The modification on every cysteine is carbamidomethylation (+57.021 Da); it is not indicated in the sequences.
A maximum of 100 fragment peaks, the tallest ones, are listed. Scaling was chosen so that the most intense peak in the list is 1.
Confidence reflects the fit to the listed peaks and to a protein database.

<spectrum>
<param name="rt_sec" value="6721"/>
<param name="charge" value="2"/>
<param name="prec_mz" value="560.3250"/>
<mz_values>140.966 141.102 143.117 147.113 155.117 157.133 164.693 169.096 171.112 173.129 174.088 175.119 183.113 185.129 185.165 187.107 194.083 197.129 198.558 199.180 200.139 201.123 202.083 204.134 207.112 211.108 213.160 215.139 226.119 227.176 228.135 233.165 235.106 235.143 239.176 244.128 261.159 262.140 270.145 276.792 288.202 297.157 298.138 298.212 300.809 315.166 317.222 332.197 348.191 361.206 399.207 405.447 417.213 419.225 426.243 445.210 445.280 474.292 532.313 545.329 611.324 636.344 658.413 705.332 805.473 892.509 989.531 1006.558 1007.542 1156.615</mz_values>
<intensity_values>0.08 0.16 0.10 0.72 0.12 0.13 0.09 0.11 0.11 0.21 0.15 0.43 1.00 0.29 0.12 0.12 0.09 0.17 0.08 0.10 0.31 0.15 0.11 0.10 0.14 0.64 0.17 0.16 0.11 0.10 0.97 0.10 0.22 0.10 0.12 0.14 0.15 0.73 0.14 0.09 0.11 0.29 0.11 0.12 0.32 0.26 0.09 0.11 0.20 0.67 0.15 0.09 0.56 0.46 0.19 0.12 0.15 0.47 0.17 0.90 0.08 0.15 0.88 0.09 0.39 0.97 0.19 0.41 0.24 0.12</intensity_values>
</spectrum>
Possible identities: {"LNSFIALVDK": "almost certain, 99%"}
Modifications: none; Formula: C52H86N12O15; Theoretical neutral mass: 1118.6336 Da; Mass error: +1.7 ppm; Neutral mass: 1118.635 Da
Interpreted peaks: 147.113 is y1 +K | 262.140 is y2 +D | 361.206 is y3 +V | 474.292 is y4 +L | 545.329 is y5 +A | 658.413 is y6 +I | 892.509 is y8 +SF | 1006.558 is y9 +N | 228.135 is b2 +LN | 315.166 is b3 +S | 244.128 is y2-18 | 989.531 is y9-17 | 211.108 is b2-17 | 297.157 is b3-18 | 298.138 is b3-17 | 445.210 is b4-17 | 200.139 is a2 | 157.133 is int(IA-28) | 174.088 is int(NS-28) | 185.129 is int(IA) | 185.165 is int(LV-28) | 202.083 is int(NS) | 207.112 is int(SF-28) | 213.160 is int(LV) | 233.165 is int(FI-28) | 235.106 is int(SF) | 261.159 is int(FI) | 298.212 is int(IAL) | 332.197 is int(FIA) | 348.191 is int(SFI) | 445.280 is int(FIAL)

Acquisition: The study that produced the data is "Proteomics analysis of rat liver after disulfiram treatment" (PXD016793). Derived from Rattus norvegicus. Sample conditions: strain: Sprague-Dawley; material: liver; treatment: disulfiram; dose: 100 mg/kg body weight; medium: standard diet; time: 12 weeks. Protease used: trypsin. Spectra from Q Exactive, fragmentation method HCD.